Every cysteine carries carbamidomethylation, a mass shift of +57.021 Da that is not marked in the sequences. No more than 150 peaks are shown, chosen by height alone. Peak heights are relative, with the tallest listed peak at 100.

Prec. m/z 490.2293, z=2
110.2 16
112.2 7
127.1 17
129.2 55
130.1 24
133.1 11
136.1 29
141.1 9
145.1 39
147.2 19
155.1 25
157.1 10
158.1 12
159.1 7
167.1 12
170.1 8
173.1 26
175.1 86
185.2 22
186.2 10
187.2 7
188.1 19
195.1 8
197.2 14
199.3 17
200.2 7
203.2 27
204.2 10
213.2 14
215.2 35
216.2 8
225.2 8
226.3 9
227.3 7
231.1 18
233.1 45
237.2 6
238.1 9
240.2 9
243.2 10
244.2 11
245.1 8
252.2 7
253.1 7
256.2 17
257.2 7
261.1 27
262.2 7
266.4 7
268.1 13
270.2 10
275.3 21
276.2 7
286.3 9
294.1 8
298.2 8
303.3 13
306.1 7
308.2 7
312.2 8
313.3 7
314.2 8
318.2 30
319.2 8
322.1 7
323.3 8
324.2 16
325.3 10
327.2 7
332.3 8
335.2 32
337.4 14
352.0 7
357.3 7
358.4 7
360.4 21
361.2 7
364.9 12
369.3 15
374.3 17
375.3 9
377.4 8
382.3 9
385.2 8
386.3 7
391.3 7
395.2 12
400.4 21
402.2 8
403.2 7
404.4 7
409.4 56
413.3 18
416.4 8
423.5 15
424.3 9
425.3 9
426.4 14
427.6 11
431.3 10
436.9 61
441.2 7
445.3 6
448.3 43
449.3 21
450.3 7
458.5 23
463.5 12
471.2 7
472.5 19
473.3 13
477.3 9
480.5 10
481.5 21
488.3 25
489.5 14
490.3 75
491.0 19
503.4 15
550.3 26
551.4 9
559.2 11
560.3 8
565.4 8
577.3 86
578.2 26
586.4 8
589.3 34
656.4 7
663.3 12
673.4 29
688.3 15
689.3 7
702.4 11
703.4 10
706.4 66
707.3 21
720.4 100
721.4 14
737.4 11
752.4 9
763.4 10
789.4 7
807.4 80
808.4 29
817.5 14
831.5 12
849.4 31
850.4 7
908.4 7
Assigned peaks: y1 (175.1) | y2 (335.2) | y3 (448.3) | y4 (577.3) | y5 (706.4) | y6 (807.4) | y7 (908.4) | b2 (173.1) | y1-H2O (157.1) | y1-NH3 (158.1) | y2-NH3 (318.2) | y5-H2O (688.3) | y6-H2O (789.4) | b2-H2O (155.1) | b3-H2O (256.2) | b4-H2O (385.2) | a2 (145.1) | y4 iso1 (578.2) | y5 iso1 (707.3) | y6 iso1 (808.4)
Likeliest peptide: ATTEEICR - 99%
Formula: C38H66N12O16S
Calculated monoisotopic mass: 978.4440 Da
Error: +0.0 ppm
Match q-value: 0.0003
Observed mass: 978.444 Da
Stretches of unproven order: none

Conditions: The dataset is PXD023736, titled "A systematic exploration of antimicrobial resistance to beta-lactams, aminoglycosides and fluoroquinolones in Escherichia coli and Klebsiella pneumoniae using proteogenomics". Organism of origin: Escherichia coli. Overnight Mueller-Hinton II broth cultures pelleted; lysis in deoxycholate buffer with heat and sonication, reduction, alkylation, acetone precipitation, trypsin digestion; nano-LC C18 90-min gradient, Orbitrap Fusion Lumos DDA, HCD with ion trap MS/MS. Experimental condition: material: cell pellet; medium: Mueller-Hinton II broth; time: overnight culture. The digest was prepared with trypsin. Note that the data were acquired on Orbitrap Fusion Lumos with HCD fragmentation. Expect fragment mass errors of up to 0.5 m/z.